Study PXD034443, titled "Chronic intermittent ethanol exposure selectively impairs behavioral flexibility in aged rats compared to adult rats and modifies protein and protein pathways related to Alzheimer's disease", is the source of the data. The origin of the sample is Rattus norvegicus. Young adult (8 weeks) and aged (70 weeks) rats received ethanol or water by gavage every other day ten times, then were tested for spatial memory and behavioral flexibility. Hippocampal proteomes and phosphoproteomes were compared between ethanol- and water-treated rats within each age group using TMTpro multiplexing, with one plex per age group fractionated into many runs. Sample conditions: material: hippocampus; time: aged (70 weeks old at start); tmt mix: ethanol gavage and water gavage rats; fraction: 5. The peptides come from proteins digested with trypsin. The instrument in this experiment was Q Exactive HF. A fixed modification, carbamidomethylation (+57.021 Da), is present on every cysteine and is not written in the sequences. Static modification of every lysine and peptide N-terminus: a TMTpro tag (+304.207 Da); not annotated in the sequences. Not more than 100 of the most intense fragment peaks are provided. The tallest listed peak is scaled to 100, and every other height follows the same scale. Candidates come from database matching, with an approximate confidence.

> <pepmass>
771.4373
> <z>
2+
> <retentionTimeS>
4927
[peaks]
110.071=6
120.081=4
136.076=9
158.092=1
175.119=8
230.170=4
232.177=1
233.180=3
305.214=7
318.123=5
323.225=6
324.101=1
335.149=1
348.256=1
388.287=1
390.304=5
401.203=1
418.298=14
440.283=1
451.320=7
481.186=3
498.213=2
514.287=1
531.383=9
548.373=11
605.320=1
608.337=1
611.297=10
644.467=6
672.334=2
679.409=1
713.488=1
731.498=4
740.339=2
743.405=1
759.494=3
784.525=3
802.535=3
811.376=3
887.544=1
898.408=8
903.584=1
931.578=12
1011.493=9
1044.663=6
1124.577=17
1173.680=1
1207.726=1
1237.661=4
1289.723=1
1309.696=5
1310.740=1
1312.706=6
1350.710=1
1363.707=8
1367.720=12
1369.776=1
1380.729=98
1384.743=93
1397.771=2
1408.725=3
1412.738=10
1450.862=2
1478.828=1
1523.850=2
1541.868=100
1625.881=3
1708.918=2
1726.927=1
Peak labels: 136.076 immonium Y; 158.092 y1-NH3; 175.119 y1; 305.214 tag ion; 318.123 y2-NH3; 335.149 y2; 390.304 a1; 401.203 internal LSAE; 418.298 b1; 481.186 y3-NH3; 498.213 y3; 531.383 b2; 611.297 y4; 644.467 b3; 713.488 b4-H2O; 731.498 b4; 740.339 y5; 784.525 b5-H2O; 802.535 b5; 811.376 y6; 898.408 y7; 903.584 a6; 931.578 b6; 1011.493 y8; 1044.663 b7; 1124.577 y9; 1207.726 b8; 1541.868 p
Leading candidate: LLLSAELYCR
Estimated probability: 99%
Mods: only the fixed ones
Theoretical neutral mass: 1540.8608 Da
Explained intensity: 44%
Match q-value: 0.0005
Measured neutral mass: 1540.860 Da